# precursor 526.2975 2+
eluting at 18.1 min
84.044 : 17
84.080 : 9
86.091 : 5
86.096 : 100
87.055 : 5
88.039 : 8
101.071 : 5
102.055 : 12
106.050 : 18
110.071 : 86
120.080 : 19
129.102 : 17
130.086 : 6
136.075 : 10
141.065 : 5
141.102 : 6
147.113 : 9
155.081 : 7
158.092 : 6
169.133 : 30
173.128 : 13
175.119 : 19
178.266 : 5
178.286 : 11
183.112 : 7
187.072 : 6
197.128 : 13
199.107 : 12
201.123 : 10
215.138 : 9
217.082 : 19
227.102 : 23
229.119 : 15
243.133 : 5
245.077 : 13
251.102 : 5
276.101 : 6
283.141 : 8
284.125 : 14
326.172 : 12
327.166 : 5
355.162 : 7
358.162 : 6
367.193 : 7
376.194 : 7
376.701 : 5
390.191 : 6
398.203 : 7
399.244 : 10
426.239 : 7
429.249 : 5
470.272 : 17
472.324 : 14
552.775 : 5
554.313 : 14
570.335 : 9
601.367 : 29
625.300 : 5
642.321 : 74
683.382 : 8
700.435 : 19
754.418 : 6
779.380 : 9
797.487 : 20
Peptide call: SLPANVPTPR (0.80)
Neutral mass: 1050.580 Da
Annotated peaks: 86.096 = imm L/I | 175.119 = y1 | 470.272 = y4 | 173.128 = a2 | 201.123 = b2 | 283.141 = int PAN | 683.382 = y6 | 183.112 = b2-H2O | 426.239 = y8^2 | 158.092 = y1-NH3 | 754.418 = y7 | 87.055 = imm N

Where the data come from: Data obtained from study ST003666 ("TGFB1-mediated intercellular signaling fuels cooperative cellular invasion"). Organism(s): Homo sapiens. Protein digestion was performed with trypsin. Instrument and fragmentation method: Thermo Orbitrap Fusion Lumos Tribrid, HCD.